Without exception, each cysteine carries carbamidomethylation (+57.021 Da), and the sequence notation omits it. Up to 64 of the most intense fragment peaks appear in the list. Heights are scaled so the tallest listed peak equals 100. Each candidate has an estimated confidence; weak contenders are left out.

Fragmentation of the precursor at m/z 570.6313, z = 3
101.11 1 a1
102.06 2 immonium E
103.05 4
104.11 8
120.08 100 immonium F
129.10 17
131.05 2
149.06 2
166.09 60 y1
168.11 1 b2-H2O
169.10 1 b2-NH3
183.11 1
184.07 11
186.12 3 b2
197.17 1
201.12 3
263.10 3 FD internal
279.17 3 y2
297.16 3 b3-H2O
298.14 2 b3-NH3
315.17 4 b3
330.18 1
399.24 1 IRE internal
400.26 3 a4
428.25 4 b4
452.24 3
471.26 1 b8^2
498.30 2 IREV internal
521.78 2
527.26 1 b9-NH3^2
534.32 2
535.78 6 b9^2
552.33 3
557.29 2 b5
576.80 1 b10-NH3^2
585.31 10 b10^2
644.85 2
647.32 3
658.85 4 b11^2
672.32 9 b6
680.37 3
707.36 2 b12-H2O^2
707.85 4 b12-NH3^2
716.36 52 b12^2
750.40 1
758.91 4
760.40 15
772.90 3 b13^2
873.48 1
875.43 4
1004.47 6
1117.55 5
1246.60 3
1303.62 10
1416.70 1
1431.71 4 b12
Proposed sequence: KGEIEDIREVFDLF - confident, 99%
Calculated monoisotopic mass: 1708.8672 Da; Mass error: +2.8 ppm; Explained intensity: 71%; Neutral mass: 1708.872 Da; Termini: one end was not made by the enzyme

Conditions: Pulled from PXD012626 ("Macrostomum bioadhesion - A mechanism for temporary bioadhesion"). The material is from Macrostomum lignano. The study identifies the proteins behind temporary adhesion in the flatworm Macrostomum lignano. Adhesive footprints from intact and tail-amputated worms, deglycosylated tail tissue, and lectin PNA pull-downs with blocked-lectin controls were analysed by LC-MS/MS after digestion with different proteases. Sample conditions: strain: DV1; material: tail tissue; extract: deglycosylated. The sample was digested using Lys-N. Recorded with HCD fragmentation (instrument: Q Exactive).